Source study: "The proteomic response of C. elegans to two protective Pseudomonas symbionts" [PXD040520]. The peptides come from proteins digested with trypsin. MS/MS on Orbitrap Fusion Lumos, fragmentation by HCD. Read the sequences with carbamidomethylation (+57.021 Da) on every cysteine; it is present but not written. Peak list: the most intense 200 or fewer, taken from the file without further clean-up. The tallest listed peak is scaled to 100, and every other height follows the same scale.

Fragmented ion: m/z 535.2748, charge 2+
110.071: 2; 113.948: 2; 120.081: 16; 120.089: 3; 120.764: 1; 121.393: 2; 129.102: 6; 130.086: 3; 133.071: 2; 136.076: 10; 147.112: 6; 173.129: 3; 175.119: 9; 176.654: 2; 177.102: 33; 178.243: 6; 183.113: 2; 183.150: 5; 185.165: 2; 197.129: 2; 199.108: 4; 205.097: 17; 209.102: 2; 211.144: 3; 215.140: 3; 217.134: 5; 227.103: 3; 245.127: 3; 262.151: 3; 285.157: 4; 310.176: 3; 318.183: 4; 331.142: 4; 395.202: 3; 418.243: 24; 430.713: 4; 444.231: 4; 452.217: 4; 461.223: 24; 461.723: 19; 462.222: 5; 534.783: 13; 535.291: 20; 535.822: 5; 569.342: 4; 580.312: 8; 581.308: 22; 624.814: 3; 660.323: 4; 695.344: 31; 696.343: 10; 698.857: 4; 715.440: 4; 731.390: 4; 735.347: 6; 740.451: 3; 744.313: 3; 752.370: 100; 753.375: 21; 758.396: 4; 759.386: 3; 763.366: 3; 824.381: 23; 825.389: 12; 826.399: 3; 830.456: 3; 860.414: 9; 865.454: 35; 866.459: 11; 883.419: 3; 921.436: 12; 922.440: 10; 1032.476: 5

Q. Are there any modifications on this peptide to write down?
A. No modifications to list.

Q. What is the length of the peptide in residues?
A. A total of 10 residues.

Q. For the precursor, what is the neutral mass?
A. Neutral mass = 2 × (m/z − 1.00728) = 1068.535 Da.

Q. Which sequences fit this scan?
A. GFLGNYGVSR
Posterior probability: 0.99

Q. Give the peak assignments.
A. [(175.119, "y1"), (262.151, "y2"), (418.243, "y4"), (581.308, "y5"), (695.344, "y6"), (752.370, "y7"), (865.454, "y8"), (205.097, "b2"), (318.183, "b3"), (245.127, "y2-NH3"), (735.347, "y7-NH3"), (177.102, "a2"), (285.157, "int LGN"), (120.081, "immonium F"), (136.076, "immonium Y"), (696.343, "y6 iso1"), (753.375, "y7 iso1"), (866.459, "y8 iso1")]

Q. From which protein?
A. Aromatic-L-amino-acid decarboxylase (bas-1, O45137), residues 259 to 268.

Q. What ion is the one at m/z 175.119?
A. The ion at m/z 175.119 is y1, corresponding to the last residue (R), charge 1+.

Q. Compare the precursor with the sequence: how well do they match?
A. Error in ppm: -0.2 (calculated m/z 535.2749).